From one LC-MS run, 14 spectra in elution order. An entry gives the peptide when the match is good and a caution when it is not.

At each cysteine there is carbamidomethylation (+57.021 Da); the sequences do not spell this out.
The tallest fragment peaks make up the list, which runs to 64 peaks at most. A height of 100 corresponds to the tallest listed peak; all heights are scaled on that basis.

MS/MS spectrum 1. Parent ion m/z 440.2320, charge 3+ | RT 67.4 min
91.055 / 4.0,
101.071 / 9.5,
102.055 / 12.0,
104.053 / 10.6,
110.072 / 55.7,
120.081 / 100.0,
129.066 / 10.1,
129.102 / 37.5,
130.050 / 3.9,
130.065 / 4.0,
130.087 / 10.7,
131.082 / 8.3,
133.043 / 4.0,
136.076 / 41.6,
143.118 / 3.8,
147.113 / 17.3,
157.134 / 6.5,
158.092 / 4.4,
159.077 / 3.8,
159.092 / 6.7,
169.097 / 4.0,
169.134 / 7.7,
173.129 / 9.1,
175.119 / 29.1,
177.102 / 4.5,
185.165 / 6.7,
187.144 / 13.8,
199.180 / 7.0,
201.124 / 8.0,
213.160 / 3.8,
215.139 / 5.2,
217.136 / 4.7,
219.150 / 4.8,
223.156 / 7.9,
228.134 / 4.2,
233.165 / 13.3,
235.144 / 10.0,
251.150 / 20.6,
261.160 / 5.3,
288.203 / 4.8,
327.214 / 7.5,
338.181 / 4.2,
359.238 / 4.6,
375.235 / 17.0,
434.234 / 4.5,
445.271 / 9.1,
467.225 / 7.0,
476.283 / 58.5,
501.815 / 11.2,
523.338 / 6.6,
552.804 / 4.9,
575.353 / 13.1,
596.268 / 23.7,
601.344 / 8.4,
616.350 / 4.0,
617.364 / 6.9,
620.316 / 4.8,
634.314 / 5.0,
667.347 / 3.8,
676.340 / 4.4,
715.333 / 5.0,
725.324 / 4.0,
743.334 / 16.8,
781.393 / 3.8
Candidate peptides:
#1 HLSEEFVTSIR selected as M+1 - very high, 99%
PTMs: none
Assignments:
mz,ion
102.055,Imm-E
110.072,Imm-H
120.081,Imm-F
158.092,y1-NH3
173.129,int LS-CO
175.119,y1
201.124,int LS
223.156,a2
251.150,b2
288.203,y2
338.181,b3
375.235,y3
467.225,b4
476.283,y4
575.353,y5
596.268,b5
725.324,b6-H2O
743.334,b6

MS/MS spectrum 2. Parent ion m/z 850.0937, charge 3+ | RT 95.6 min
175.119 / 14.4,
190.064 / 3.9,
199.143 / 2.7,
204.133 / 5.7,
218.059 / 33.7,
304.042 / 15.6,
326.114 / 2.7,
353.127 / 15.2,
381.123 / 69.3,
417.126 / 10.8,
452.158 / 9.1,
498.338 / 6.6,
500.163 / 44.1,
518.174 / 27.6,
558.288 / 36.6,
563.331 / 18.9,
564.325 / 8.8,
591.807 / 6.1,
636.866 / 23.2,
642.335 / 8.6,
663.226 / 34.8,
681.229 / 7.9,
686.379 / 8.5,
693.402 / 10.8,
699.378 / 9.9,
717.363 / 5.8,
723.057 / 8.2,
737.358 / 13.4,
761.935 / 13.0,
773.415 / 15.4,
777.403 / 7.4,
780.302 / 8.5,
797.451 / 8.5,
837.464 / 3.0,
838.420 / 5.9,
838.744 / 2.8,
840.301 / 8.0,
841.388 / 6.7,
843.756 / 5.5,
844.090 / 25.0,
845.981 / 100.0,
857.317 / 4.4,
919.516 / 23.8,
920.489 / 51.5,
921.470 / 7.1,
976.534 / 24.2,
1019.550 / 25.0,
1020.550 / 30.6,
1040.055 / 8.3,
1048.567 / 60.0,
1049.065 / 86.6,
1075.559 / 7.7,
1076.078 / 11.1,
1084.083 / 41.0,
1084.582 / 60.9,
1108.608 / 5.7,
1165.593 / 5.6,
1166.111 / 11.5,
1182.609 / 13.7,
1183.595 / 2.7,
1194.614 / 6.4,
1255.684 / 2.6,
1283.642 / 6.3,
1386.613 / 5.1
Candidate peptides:
#1 CGYAGSNFPAHIFPSMVGRPIIR selected as M+1 - moderate, 70%
#2 CGYAGSN[Deamidated]FPAHIFPSMVGRPIIR - very low, 10%
Assignments under the best match:
mz,ion
175.119,y1
190.064,a2
218.059,b2
353.127,a3
381.123,b3
452.158,b4
498.338,y4
563.331,y10 2+
636.866,y11 2+
693.402,y12 2+
723.057,y20 3+
761.935,y13 2+
797.451,y14 2+
837.464,y15-NH3 2+
840.301,b8-NH3
843.756,precursor-H2O 3+
844.090,precursor-NH3 3+
845.981,y15 2+
857.317,b8
919.516,y16 2+
976.534,y17 2+
1040.055,y19-NH3 2+
1048.567,y19 2+
1049.065,y19 2+ isotope
1075.559,y20-NH3 2+
1084.083,y20 2+
1084.582,y20 2+ isotope
1255.684,y11-NH3

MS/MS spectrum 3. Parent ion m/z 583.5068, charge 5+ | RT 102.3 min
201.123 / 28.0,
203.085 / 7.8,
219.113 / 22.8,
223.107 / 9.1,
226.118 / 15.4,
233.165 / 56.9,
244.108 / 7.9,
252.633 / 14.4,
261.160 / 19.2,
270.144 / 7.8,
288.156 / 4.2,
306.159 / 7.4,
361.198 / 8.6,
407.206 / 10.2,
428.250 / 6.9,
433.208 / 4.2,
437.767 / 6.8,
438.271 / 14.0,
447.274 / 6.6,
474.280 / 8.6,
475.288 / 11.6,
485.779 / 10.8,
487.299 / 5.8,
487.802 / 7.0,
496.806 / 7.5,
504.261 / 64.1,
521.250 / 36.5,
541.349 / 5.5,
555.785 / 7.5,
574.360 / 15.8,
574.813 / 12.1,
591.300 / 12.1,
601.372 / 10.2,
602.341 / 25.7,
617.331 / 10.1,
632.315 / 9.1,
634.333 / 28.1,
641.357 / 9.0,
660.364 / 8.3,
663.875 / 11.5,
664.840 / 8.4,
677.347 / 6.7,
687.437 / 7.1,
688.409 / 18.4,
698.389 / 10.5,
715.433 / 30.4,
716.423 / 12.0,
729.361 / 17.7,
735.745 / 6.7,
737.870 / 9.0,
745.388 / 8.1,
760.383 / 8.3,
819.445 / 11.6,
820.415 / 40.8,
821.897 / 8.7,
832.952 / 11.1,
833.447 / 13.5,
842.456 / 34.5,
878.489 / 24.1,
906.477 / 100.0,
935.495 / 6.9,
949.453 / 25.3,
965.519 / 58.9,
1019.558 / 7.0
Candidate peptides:
#1 KIECTIIDHAFEQGWIKPQIPMTR selected as M+2 - very high, 99%
PTMs: only the fixed ones
Assignments:
mz,ion
252.633,y4 2+
407.206,y3
485.779,y8 2+
504.261,y4
555.785,b9 2+
591.300,b10 2+
632.315,b5
663.875,y11 2+
664.840,b11 2+
729.361,b12 2+
745.388,b6
821.897,b14 2+
842.456,y7

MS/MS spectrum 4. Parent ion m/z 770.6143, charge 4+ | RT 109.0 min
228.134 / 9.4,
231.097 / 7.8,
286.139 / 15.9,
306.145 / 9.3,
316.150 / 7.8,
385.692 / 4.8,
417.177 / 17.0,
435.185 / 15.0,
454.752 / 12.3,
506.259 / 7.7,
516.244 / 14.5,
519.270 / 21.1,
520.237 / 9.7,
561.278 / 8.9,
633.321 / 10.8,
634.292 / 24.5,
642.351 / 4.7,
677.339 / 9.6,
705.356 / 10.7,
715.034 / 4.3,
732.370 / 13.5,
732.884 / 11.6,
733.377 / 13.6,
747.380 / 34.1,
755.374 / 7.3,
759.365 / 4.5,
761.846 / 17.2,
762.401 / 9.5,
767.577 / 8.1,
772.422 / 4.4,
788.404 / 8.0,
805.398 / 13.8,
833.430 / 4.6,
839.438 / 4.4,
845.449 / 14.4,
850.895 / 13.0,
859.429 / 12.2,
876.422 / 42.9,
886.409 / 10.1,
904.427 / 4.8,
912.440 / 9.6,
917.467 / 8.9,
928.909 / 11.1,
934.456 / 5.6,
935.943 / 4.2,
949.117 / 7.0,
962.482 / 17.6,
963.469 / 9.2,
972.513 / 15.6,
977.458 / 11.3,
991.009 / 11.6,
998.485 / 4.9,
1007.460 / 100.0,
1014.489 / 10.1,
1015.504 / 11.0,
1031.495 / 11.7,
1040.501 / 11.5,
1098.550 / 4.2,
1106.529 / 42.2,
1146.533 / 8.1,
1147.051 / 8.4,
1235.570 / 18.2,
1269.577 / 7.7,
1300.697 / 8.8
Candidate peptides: no peptide assigned

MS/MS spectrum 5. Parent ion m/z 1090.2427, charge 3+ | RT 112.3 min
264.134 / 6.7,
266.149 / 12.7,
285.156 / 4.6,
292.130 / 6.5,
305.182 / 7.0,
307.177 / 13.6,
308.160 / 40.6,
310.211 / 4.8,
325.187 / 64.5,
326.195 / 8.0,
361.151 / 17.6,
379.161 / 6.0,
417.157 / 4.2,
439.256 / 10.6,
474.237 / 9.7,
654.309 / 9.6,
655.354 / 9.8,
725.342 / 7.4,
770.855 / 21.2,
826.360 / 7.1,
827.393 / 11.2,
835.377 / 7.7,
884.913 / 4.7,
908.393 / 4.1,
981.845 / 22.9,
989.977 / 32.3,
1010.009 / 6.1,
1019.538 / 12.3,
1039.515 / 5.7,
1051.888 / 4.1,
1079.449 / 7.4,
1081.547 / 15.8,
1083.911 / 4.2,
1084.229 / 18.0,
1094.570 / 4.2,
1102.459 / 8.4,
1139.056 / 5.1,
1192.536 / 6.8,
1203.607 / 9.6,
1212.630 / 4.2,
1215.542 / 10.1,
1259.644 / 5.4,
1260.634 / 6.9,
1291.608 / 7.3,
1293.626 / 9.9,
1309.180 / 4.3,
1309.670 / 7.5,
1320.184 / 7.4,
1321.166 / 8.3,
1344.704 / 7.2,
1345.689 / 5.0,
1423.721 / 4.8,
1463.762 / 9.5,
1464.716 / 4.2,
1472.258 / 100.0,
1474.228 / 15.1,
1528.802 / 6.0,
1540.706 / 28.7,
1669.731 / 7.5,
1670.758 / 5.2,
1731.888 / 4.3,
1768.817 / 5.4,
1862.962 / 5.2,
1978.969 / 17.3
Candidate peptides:
#1 NPLPSAAVLKEEMRPEVLPDVSAVASFDASK selected as M+1 - high, 90%
PTMs: none
Assignments:
mz,ion
305.182,y3
307.177,b3-H2O
308.160,b3-NH3
310.211,int VLP
325.187,b3
439.256,int PEVL
654.309,y6
725.342,y7
981.845,y28 3+
1010.009,y19 2+
1019.538,y29 3+
1051.888,y30 3+
1081.547,y11
1084.229,precursor-NH3 3+
1139.056,y21 2+
1259.644,y23 2+
1293.626,y13
1309.180,y24 2+
1309.670,y24 2+ isotope
1344.704,y25 2+
1423.721,y27 2+
1472.258,y28 2+
1528.802,y29 2+
1731.888,y17

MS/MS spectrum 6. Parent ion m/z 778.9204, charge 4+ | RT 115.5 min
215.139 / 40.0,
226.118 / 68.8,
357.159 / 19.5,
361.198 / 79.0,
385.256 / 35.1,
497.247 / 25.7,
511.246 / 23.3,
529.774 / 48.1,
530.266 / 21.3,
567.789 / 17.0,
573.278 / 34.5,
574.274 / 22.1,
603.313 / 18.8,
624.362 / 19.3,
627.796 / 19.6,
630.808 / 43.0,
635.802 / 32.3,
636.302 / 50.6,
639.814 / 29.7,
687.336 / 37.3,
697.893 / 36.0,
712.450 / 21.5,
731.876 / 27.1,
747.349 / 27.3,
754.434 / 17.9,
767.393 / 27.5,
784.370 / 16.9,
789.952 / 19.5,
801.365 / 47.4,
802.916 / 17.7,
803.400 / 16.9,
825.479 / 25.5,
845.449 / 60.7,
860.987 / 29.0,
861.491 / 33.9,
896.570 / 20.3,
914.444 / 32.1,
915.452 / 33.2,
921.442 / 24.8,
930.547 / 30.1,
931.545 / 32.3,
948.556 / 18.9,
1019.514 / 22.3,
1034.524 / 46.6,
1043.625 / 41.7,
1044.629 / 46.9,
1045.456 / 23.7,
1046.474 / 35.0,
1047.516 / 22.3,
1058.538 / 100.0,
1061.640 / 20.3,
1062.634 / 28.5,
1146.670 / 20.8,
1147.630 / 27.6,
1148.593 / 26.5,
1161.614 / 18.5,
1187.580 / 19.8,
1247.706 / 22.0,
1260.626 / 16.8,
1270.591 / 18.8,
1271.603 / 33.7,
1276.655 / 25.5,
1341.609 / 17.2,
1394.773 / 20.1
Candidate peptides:
#1 ITHNHPTGYLGSLAAALFTSYAIQAKPIR selected as M+1 - very high, 99%
PTMs: none
Assignments:
mz,ion
215.139,b2
385.256,y3
511.246,b9 2+
567.789,b10 2+
624.362,y11 2+
630.808,b12-H2O 2+
639.814,b12 2+
697.893,y12 2+
712.450,y6
731.876,b14 2+
754.434,y13 2+
767.393,b15 2+
784.370,b7-NH3
789.952,y14 2+
802.916,b16 2+
825.479,y15 2+
860.987,y16 2+
861.491,y16 2+ isotope
896.570,y8
1146.670,y10
1147.630,y22-NH3 2+
1247.706,y11
1260.626,b12-H2O
1394.773,y12

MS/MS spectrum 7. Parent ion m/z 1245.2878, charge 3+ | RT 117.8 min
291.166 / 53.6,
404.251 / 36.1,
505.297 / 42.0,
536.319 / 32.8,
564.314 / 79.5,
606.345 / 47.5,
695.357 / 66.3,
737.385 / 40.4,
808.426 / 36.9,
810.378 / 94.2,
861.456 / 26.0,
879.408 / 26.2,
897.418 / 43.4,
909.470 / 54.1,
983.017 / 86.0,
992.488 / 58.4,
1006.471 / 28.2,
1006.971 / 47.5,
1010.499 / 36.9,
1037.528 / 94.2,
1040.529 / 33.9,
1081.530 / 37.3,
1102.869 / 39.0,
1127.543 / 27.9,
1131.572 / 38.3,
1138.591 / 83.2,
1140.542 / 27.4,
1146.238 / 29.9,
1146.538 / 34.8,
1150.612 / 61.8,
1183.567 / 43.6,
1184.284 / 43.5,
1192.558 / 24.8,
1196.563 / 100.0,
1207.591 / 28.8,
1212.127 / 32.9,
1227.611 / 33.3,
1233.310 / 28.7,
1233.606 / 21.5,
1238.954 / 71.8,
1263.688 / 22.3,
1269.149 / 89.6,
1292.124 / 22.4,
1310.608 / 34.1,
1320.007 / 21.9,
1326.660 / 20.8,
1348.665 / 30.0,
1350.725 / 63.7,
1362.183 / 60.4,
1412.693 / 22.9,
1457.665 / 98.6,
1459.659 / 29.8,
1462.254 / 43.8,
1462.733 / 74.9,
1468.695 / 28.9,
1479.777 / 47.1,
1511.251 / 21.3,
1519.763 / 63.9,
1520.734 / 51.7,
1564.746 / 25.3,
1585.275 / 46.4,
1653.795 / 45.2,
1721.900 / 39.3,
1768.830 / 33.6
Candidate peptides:
#1 IALEHMDSIADNFPVDKDNKESLIQTAMTTLGSK selected as M+1 - very high, 99%
PTMs: none
Assignments:
mz,ion
291.166,y3
404.251,y4
505.297,y5
536.319,a5
564.314,b5
606.345,y6
695.357,b6
737.385,y7
808.426,y8
810.378,b7
861.456,y16 2+
879.408,b8-H2O
897.418,b8
909.470,y9
983.017,y18 2+
992.488,b9-H2O
1006.471,b18 2+
1006.971,b18 2+ isotope
1010.499,b9
1037.528,y10
1040.529,y19 2+
1081.530,b10
1127.543,b20 2+
1138.591,y21 2+
1150.612,y11
1196.563,b11
1212.127,y22 2+
1238.954,precursor-H2O 3+
1263.688,y12
1269.149,y23 2+
1292.124,b23 2+
1310.608,b12
1326.660,y24 2+
1348.665,b24 2+
1350.725,y13
1362.183,y25 2+
1412.693,b25 2+
1457.665,b13
1462.254,y27 2+
1462.733,y14-NH3
1479.777,y14
1511.251,y28-NH3 2+
1519.763,y28 2+
1585.275,y29 2+
1653.795,b15
1721.900,y16
1768.830,b16

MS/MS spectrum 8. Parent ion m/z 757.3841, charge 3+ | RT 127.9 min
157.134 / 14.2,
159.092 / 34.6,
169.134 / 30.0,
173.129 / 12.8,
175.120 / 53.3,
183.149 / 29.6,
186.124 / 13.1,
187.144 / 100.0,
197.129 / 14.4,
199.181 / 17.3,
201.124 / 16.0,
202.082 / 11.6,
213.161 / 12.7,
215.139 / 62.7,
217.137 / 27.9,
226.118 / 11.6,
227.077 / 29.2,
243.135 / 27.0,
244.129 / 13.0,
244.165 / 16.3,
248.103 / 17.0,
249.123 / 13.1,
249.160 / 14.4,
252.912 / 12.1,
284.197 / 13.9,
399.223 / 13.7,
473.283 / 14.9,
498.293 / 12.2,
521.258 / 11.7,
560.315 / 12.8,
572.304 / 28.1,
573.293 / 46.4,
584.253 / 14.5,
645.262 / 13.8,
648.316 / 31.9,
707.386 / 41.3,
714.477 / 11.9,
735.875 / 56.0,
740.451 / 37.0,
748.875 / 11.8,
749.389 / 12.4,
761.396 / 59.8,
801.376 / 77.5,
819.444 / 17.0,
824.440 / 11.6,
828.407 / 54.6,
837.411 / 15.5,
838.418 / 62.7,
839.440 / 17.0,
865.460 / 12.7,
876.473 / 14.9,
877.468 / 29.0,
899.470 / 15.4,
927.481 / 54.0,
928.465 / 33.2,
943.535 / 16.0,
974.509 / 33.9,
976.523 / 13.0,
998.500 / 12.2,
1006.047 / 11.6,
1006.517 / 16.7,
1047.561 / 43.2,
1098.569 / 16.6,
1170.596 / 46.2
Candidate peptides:
#1 LEDPEPGVQSAAVNVICELAR selected as M+3 - high, 85%
PTMs: only the fixed ones
Assignments:
mz,ion
175.120,y1
215.139,a2
243.135,b2
584.253,b5
648.316,y5
761.396,y6
837.411,b8
838.418,b8 isotope
974.509,y8

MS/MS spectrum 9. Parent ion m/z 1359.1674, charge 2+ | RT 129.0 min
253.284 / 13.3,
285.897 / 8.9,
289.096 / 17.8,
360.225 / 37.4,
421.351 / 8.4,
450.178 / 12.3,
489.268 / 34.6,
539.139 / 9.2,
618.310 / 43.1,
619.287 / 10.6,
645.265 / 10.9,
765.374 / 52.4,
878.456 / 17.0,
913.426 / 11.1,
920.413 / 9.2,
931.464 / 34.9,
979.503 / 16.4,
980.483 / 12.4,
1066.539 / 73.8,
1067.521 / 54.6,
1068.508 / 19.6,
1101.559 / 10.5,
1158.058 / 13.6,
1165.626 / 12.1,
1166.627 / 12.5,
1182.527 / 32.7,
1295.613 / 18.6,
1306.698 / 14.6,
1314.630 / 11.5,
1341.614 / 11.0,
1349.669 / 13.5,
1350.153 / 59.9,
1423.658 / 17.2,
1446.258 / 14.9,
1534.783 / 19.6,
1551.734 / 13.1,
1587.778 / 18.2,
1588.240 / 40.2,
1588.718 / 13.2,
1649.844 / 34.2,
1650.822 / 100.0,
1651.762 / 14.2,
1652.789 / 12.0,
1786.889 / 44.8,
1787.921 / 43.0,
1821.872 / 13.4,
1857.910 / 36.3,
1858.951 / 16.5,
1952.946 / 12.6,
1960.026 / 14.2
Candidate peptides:
#1 GCALNELTAHDLQQVSTLFEENVK selected as M+1 - very high, 99%
PTMs: only the fixed ones
Assignments:
mz,ion
289.096,b3
360.225,y3
489.268,y4
618.310,y5
645.265,b6
765.374,y6
878.456,y7
913.426,b9-NH3
979.503,y8
1066.539,y9
1158.058,y20 2+
1165.626,y10
1166.627,y10 isotope
1182.527,b11
1295.613,b12
1349.669,precursor-H2O 2+
1350.153,precursor-NH3 2+
1423.658,b13
1534.783,y13
1551.734,b14
1649.844,y14
1650.822,b15
1786.889,y15
1821.872,b17-NH3
1857.910,y16

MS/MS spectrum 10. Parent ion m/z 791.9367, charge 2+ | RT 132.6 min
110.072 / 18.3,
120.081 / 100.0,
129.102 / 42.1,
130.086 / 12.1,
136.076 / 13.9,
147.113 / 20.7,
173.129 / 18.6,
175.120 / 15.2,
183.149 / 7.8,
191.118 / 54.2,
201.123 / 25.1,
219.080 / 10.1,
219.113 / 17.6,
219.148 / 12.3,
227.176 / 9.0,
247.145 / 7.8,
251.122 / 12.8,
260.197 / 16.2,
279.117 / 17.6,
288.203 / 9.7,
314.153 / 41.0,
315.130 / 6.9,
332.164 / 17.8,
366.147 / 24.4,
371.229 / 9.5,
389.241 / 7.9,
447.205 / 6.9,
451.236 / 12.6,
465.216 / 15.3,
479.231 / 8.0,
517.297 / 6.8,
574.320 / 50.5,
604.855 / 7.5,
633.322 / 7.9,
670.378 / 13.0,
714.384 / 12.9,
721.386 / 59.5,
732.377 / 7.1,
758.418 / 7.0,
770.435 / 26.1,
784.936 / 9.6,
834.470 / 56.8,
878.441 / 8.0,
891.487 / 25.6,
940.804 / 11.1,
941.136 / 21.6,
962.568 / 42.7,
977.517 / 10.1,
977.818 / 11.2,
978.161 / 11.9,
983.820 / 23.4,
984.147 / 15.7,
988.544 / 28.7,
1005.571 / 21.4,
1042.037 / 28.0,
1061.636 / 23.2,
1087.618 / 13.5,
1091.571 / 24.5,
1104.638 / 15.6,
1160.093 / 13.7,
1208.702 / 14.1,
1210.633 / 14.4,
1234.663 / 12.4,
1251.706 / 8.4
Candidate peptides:
#1 ISMFVK[Carbamyl]LFGQELK - high, 90%
PTMs: carbamylation on K6
Assignments:
mz,ion
120.081,Imm-F
129.102,y1-H2O
130.086,y1-NH3
147.113,y1
173.129,a2
201.123,b2
219.080,int SM
219.148,int FV-CO
247.145,int FV
251.122,int MF-CO
260.197,y2
279.117,int MF
314.153,b3-H2O
315.130,int GQE
332.164,b3
366.147,int SMF
371.229,y3-H2O
389.241,y3
451.236,a4
465.216,int SMFV
479.231,b4
517.297,y4
574.320,y5
721.386,y6
732.377,b6-NH3
834.470,y7
988.544,y8-NH3
1005.571,y8
1087.618,y9-NH3
1104.638,y9
1251.706,y10

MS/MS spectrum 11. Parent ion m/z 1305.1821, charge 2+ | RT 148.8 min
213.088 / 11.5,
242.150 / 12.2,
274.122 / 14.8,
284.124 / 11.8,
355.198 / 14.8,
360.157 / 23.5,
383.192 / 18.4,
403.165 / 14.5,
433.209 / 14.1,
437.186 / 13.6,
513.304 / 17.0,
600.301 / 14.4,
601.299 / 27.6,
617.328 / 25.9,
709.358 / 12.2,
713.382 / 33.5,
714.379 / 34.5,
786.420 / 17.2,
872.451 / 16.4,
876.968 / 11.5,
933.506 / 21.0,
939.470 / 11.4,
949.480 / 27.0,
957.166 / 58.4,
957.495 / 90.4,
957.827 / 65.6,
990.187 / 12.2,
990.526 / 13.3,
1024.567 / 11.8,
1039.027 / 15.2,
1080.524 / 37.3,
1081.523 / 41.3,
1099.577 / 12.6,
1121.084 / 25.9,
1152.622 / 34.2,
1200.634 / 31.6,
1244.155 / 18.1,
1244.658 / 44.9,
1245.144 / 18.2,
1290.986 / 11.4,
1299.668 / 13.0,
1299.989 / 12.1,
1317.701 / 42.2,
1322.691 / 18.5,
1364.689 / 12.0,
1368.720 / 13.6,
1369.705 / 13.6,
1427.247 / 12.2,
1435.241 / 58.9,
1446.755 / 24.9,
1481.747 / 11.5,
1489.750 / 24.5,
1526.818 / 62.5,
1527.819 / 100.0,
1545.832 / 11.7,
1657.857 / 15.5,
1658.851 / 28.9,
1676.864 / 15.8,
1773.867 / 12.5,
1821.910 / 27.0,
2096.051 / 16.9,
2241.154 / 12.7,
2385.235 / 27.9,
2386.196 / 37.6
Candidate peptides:
#1 KGDIVCLYMPVSPLAVAAMLACAR selected as M+3 - low, 60%
Assignments:
mz,ion
284.124,b3-NH3
513.304,b5
786.420,b7
949.480,b8
1080.524,b9
1081.523,b9 isotope
1526.818,y15
1527.819,y15 isotope
1657.857,y16
1658.851,y16 isotope

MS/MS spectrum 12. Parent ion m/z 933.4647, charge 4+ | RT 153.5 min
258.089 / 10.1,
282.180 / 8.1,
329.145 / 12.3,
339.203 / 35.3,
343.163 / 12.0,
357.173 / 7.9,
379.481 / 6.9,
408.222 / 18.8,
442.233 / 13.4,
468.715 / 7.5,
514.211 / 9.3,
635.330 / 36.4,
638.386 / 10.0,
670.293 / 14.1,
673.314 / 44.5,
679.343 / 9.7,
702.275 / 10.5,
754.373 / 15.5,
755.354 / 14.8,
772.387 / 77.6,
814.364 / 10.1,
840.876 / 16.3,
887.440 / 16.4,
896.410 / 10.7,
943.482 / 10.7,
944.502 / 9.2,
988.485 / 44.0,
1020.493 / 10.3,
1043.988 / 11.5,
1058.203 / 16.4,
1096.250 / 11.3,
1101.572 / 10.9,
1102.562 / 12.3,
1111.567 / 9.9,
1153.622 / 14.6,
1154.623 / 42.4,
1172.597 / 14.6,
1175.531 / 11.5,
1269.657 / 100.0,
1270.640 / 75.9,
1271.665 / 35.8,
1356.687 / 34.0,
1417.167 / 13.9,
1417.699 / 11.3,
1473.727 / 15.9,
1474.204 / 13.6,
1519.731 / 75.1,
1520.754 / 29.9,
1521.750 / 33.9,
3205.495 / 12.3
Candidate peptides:
#1 NVESSGVVPQISLVMGPCAGGAVYSPAITDFTFMVK selected as M+2 - moderate, 80%
#2 NVESSGVVPQ[Deamidated]ISLVMGPCAGGAVYSPAITDFTFMVK selected as M+1 - very low, 10%
Assignments under the best match:
mz,ion
258.089,int PC
282.180,int PAI
339.203,int PQI
343.163,b3
514.211,int PCAGGA
635.330,y11 2+
638.386,int PQISLV
673.314,b7
754.373,b8-H2O
755.354,b8-NH3
772.387,b8
887.440,y7
988.485,y8
1101.572,y9
1172.597,y10
1269.657,y11
1356.687,y12
1519.731,y13
3205.495,b32

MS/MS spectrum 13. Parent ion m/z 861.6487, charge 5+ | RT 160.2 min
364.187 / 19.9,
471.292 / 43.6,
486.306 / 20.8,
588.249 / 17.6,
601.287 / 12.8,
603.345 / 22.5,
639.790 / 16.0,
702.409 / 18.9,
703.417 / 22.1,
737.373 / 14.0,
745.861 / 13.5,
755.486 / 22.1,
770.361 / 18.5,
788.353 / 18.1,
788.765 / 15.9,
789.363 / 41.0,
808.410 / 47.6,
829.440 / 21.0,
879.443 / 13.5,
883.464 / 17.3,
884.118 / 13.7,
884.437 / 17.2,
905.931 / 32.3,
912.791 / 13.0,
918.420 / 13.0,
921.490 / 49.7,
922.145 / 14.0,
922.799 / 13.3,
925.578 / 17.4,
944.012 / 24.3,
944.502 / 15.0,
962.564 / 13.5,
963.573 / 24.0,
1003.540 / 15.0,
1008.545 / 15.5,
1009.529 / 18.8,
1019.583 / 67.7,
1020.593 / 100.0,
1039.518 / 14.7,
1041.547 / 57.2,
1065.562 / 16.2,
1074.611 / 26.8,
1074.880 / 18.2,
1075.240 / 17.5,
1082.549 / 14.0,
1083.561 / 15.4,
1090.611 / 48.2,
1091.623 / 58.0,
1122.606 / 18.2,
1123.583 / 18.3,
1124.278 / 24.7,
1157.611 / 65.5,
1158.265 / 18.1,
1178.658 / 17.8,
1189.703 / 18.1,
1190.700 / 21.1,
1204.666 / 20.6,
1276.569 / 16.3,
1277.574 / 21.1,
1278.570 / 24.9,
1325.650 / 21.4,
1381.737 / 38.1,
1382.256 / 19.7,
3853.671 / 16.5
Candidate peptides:
#1 SYLAGDNLTFVDFVLYELLDQHRIFEPSLLDAHPNLK selected as M+1 - moderate, 75%
#2 SYLAGDN[Deamidated]LTFVDFVLYELLDQHRIFEPSLLDAHPNLK - very low, 10%
Assignments under the best match:
mz,ion
364.187,b3
471.292,y4
883.464,y22 3+
918.420,b9-NH3
944.012,y16 2+
1003.540,y9-NH3
1020.593,y9
1041.547,y26 3+
1065.562,y18 2+
1123.583,y28 3+
1178.658,y20 2+
1204.666,y11

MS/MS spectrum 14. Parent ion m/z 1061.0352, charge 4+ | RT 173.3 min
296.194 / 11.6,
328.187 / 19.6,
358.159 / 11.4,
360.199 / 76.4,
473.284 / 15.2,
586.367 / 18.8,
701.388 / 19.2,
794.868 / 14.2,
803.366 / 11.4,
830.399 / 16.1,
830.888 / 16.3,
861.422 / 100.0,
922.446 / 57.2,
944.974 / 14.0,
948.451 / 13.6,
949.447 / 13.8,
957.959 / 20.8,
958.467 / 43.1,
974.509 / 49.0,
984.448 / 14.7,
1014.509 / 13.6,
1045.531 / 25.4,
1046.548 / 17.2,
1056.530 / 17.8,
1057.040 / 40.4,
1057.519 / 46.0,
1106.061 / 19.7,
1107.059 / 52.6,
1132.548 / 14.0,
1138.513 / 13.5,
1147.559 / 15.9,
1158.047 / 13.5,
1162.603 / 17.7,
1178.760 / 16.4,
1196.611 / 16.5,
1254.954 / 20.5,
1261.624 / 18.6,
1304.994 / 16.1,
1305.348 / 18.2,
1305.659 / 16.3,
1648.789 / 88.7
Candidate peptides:
#1 DIVESCVLDNWKEALAALVTYAKPEEFTALCDLLGQR selected as M+3 - high, 90%
PTMs: only the fixed ones
Assignments:
mz,ion
328.187,b3
360.199,y3
473.284,y4
586.367,y5
701.388,y6
794.868,b13 2+
803.366,b7
830.399,b14 2+
861.422,y7
922.446,b16 2+
949.447,b17-NH3 2+
957.959,b17 2+
958.467,b17 2+ isotope
974.509,y8
1014.509,b18 2+
1045.531,y9
1056.530,y18 2+
1057.040,y18 2+ isotope
1106.061,y19 2+
1162.603,y20 2+
1648.789,y14

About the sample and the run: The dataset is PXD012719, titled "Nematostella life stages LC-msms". The sample was sourced from Nematostella vectensis. Digestion enzyme: trypsin. The instrument was Q Exactive, and the fragmentation method was HCD.